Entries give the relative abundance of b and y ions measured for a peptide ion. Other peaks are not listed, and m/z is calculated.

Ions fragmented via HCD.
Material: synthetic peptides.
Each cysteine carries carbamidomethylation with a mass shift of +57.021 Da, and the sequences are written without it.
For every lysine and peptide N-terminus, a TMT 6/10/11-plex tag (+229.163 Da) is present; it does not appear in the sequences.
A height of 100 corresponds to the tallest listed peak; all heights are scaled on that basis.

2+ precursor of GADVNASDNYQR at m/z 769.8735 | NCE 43
175.119	43	y1
287.192	18	b1
303.178	8	y2
358.229	14	b2
466.241	8	y3
473.256	100	b3
572.324	23	b4
580.284	64	y4
686.367	32	b5
695.311	3	y5
757.404	11	b6
782.343	4	y6
844.436	4	b7
853.380	5	y7
959.463	15	b8
967.423	4	y8
1066.491	16	y9
1073.506	8	b9
1181.518	2	y10
1236.569	1	b10
1252.555	2	y11

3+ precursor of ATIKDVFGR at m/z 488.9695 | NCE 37
175.119	27	y1
232.140	4	y2
301.207	8	b1
379.209	4	y3
402.255	10	b2
436.802	6	b4^2
475.785	2	y6^2
478.277	51	y4
494.316	100	b5^2
515.339	4	b3
532.327	4	y7^2
543.850	27	b6^2
582.851	14	y8^2
593.304	6	y5
617.384	14	b7^2
645.895	20	b8^2

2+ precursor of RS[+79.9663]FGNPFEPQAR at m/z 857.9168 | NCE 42
175.119	49	y1
246.156	11	y2
374.215	2	y3
386.271	28	b1
471.267	100	y4
484.731	2	b6^2
600.310	4	y5
747.378	3	y6
844.431	23	y7
958.474	2	y8
1015.496	7	y9
1162.564	11	y10